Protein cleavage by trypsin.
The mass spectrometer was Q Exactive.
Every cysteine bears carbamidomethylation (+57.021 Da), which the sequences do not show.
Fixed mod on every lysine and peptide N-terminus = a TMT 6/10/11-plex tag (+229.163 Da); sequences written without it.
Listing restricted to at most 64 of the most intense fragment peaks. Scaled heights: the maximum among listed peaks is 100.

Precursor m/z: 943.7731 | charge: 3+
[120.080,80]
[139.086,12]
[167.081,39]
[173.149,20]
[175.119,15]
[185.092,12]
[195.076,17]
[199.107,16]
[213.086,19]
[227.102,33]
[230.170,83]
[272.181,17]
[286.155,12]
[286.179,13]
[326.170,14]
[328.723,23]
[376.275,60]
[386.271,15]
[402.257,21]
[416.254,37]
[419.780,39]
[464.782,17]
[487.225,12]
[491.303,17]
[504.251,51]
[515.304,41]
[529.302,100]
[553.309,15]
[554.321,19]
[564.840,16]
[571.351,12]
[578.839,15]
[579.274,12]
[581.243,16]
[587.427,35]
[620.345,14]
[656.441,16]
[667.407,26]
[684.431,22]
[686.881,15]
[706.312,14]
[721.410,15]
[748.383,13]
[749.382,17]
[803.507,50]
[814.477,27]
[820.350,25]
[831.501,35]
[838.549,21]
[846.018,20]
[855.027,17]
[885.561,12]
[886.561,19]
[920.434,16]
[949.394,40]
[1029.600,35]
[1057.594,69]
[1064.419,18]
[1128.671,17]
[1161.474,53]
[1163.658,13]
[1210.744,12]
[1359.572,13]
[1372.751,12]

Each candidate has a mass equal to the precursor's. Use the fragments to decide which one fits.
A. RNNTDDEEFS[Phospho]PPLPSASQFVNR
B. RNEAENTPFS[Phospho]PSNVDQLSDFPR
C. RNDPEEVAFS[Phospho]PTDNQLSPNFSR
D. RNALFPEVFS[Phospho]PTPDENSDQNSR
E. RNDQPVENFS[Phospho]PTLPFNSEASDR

D - RNALFPEVFS[Phospho]PTPDENSDQNSR. A count of matched b and y ions gives 2 for A, 2 for B, 2 for C, 19 for D and 2 for E.

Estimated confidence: 0.99
Peak identities: 529.30 (b7²⁺), 230.17 (intact tag), 120.08 (immonium F), 1057.59 (b7), 1161.47 (y10), 504.25 (y4), 803.51 (a5), 949.39 (y8), 416.25 (b5²⁺), 1029.60 (a7), 831.50 (b5), 227.10 (int. PE), 814.48 (b5-NH3), 667.41 (b4-NH3), 820.35 (y7), 684.43 (b4), 554.32 (b3-NH3), 213.09 (int. PD), 1064.42 (y9), 464.78 (b6²⁺), 581.24 (y10²⁺), 199.11 (int. PT), 656.44 (a4), 578.84 (b8²⁺), 386.27 (b1), 686.88 (b10-H3PO4²⁺), 175.12 (y1), 706.31 (y6), 326.17 (int. PEV), 286.18 (b3²⁺), 1359.57 (y12), 185.09 (int. PD-CO), 571.35 (b3), 487.23 (y4-NH3), 1372.75 (b10-H3PO4)